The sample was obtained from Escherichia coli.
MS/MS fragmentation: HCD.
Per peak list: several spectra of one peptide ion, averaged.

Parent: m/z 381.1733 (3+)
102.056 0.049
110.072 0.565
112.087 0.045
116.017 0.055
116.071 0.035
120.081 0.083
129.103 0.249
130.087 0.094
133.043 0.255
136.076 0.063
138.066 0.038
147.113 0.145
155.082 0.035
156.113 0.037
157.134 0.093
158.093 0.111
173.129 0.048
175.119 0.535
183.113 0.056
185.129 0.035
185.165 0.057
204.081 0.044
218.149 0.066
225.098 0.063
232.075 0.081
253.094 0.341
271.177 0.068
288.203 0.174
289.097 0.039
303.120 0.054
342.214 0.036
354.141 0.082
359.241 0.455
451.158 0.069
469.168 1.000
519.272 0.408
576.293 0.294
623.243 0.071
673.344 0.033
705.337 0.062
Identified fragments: 469.168 [b4], 110.072 [imm(H)], 175.119 [y1], 359.241 [y3], 519.272 [y4], 253.094 [b2], 576.293 [y5], 133.043 [imm(C(cam))], 288.203 [y2], 158.093 [y1-NH3], 157.134 [int AI-CO], 354.141 [b3], 232.075 [int C[Carbamidomethyl]A], 623.243 [b6], 451.158 [b4-H2O], 271.177 [y2-NH3], 225.098 [a2], 303.120 [b6-H2O++], 112.087 [imm(R-NH3)], 204.081 [int C[Carbamidomethyl]A-CO], 289.097 [int GC[Carbamidomethyl]A], 342.214 [y3-NH3], 185.129 [int AI], 155.082 [int PG], 673.344 [y6]
Proposed peptide: HDTDPGC[Carbamidomethyl]AIR - confident, 99%
Modifications: carbamidomethylation on C7; Molecular formula: C45H72N16O17S; Monoisotopic mass: 1140.4982 Da; Cleavages seen: 8 of 9; Taxon: Escherichia coli